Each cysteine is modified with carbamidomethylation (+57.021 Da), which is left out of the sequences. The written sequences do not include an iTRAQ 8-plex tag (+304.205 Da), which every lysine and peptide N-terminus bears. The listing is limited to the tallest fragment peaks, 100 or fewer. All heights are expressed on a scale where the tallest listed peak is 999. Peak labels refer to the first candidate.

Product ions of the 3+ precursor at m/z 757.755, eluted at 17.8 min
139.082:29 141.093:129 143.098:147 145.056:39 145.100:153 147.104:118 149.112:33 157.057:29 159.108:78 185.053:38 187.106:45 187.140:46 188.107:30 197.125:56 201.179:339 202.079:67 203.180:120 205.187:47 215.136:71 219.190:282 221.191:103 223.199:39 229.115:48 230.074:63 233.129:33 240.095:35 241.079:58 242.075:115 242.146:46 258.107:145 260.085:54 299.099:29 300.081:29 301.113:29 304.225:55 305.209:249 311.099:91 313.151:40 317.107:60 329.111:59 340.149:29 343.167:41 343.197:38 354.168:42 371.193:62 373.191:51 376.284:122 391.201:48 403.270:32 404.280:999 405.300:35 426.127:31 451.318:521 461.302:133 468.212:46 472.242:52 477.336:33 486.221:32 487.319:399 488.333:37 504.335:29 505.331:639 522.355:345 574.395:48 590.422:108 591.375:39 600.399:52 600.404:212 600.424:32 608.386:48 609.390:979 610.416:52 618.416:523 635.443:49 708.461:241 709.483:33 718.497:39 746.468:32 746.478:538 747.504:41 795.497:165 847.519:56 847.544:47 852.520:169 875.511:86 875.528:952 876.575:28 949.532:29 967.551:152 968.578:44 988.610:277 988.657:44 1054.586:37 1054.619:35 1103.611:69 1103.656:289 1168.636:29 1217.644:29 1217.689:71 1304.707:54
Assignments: 404.280 is b1, 609.390 is y3, 505.331 is b2, 618.416 is b3, 451.318 is y1, 487.319 is b2-H2O, 522.355 is y2, 988.610 is b6, 708.461 is y4, 600.404 is b3-H2O, 852.520 is y6, 795.497 is y5, 967.551 is y7, 376.284 is a1, 590.422 is a3, 875.511 is b5, 1217.689 is b8, 1103.611 is b7, 371.193 is internal IQE, 847.519 is a5, 1304.707 is b9, 472.242 is internal TIQE, 591.375 is y3-H2O, 343.197 is internal TIQ, 1054.586 is y8, 477.336 is a2, 746.468 is b4, 486.221 is internal QEID, 949.532 is y7-H2O, 1168.636 is y9
What it could be:
1. VTIQEIDNSN[Deamidated]GSVSAK - very strong
PTMs: deamidation on N10
Calculated mass: 2270.2215 Da
Bonds covered: 15 of 15
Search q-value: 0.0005
Protein match: Bet v I/Major latex protein domain-containing protein (Ahy_A08g040489, A0A445BZQ8)
Protein positions: 102-117
Protein's organism: Arachis hypogaea
Measured neutral mass: 2270.243 Da
Order not fixed by the main ion series: none

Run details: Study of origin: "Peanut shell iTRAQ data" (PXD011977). The biological source of the sample is Arachis hypogaea. Conditions of this sample: run type: fraction series; material: shell; extract: high-pH reversed-phase peptide fraction; itraq channels: mixed treatment conditions. The peptides result from digestion with trypsin. Measured on TripleTOF 5600.